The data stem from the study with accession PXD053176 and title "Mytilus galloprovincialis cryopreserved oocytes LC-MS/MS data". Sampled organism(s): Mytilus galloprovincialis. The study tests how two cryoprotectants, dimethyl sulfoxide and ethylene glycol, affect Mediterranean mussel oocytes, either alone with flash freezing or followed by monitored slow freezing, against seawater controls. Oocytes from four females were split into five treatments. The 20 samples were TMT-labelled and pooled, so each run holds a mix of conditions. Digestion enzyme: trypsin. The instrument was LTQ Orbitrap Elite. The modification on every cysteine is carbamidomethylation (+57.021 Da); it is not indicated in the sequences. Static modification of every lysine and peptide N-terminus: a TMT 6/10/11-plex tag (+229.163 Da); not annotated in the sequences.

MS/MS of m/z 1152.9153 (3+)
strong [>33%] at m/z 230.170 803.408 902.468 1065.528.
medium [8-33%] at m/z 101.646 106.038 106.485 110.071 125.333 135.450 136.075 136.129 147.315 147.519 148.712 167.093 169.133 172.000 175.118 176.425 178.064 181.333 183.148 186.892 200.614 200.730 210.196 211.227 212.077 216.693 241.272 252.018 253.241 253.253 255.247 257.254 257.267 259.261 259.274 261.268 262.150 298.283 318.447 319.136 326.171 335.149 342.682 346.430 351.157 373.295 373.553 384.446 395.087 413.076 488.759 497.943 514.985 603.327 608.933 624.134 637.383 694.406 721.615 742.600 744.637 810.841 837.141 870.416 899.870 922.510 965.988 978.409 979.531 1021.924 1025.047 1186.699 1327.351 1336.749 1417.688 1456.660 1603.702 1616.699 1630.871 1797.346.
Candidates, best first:
- ASNTAEVYFEDCPIPVENVLGEVGGGFK, 0.90
Mods: only the fixed ones
Calculated mass: 3455.7325 Da
Bonds covered: 11 of 27
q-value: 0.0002
Species: Mytilus galloprovincialis
Measured neutral mass: 3455.724 Da
Residues whose order the peaks leave open: A1-T4, A5-E6, F9-D11, P13-I14, P15-L20, E22-V23, G25-K28
Fragment ions: 136.075 (imm Y), 230.170 (intact tag), 319.136 (int. GGGF), 603.327 (b4), 637.383 (y4), 694.406 (y5), 803.408 (b6), 902.468 (b7), 922.510 (y7), 979.531 (y8), 1065.528 (b8), 1456.660 (b11), 1616.699 (b12), 1630.871 (y14)